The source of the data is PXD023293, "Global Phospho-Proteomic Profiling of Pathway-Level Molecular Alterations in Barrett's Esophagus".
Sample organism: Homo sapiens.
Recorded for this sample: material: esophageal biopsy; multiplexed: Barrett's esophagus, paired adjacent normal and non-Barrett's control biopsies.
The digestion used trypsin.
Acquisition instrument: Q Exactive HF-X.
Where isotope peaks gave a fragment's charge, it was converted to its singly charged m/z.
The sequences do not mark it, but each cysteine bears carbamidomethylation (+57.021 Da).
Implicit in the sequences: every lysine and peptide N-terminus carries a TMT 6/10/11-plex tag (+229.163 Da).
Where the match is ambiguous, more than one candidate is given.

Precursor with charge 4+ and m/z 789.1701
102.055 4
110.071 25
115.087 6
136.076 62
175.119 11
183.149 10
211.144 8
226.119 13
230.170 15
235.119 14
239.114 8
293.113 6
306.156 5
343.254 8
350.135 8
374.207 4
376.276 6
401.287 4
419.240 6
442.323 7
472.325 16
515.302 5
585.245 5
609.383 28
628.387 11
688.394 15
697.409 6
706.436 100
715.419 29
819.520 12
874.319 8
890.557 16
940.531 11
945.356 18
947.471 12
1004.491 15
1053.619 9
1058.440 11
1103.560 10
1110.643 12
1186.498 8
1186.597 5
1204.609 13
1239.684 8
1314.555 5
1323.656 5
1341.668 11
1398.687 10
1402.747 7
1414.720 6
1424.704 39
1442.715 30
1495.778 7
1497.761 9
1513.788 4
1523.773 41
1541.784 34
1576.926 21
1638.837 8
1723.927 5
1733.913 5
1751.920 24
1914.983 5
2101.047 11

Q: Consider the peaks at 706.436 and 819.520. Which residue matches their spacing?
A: Gap 113.084: leucine or isoleucine (L/I), residue mass 113.084.

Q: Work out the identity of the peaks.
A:
  175.119 y1 +R
  401.287 y3 +IL
  472.325 y4 +A
  609.383 y5 +H
  706.436 y6 +P
  819.520 y7 +L
  890.557 y8 +A
  1053.619 y9 +Y
  1110.643 y10 +G
  1239.684 y11 +E
  1402.747 y12 +Y
  343.254 b1 +I
  442.323 b2 +V
  688.394 b4 +MD
  947.471 b7 +SGD
  1004.491 b8 +G
  1103.560 b9 +V
  1204.609 b10 +T
  1341.668 b11 +H
  1442.715 b12 +T
  1541.784 b13 +V
  1638.837 b14 +P
  1751.920 b15 +I
  1914.983 b16 +Y
  2101.047 b18 +EG
  1186.597 b10-H2O
  1323.656 b11-H2O
  1424.704 b12-H2O
  1523.773 b13-H2O
  1733.913 b15-H2O
  1414.720 a12
  1513.788 a13
  1723.927 a15
  183.149 int. PI-CO
  211.144 int. PI
  235.119 int. PH
  239.114 int. TH
  293.113 int. YE
  306.156 int. PHA
  350.135 int. YEG
  374.207 int. PIY
  419.240 int. ALPH
  102.055 imm E
  110.071 imm H
  136.076 imm Y
  230.170 tag ion

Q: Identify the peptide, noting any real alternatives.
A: IVMDSGDGVTHTVPIYEGYALPHAILR
Match confidence: near certain, 99%

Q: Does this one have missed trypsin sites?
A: No site was missed.